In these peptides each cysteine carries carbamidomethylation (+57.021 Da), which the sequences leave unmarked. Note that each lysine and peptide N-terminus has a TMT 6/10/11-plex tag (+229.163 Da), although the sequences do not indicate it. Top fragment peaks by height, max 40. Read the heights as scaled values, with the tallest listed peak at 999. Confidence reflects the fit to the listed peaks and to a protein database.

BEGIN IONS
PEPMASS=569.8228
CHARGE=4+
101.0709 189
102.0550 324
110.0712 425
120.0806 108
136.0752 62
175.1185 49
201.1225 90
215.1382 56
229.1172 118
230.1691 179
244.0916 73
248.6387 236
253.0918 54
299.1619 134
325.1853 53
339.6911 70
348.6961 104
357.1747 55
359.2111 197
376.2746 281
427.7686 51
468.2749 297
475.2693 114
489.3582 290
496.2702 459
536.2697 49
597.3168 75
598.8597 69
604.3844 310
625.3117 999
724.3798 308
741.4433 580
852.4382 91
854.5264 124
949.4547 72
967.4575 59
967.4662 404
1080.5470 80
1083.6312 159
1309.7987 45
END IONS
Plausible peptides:
* EHEVQDLLTQIHDLK [0.99]
Modified residues: only the fixed ones
Precursor mass error: +1.9 ppm
Bond coverage: 13 of 14
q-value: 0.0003
From protein: Pre-mRNA-splicing regulator WTAP (NEMVEDRAFT_v1g239782, A7RPH4)
Protein positions: 99-113
Protein's organism: Nematostella vectensis
Precursor neutral mass: 2275.262 Da
Peak labels: 101.0709 -> Imm-Q; 102.0550 -> Imm-E; 110.0712 -> Imm-H; 201.1225 -> internal EV-28; 215.1382 -> internal LT; 229.1172 -> internal EV; 230.1691 -> cleaved tag; 244.0916 -> internal QD; 248.6387 -> b2(2+); 253.0918 -> internal HD; 357.1747 -> internal EVQ; 359.2111 -> b1; 376.2746 -> y1; 427.7686 -> y5(2+); 468.2749 -> a2; 489.3582 -> y2; 496.2702 -> b2; 597.3168 -> b8(2+); 598.8597 -> y8(2+); 604.3844 -> y3; 625.3117 -> b3; 724.3798 -> b4; 741.4433 -> y4; 852.4382 -> b5; 854.5264 -> y5; 949.4547 -> b6-18; 967.4662 -> b6; 1080.5470 -> b7; 1083.6312 -> y7; 1309.7987 -> y9

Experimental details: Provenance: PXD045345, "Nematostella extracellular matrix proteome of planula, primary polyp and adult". The biological material was derived from Nematostella vectensis. The sample: material: decellularized mesoglea (extracellular matrix). The proteins underwent trypsin digestion. Acquired on Q Exactive.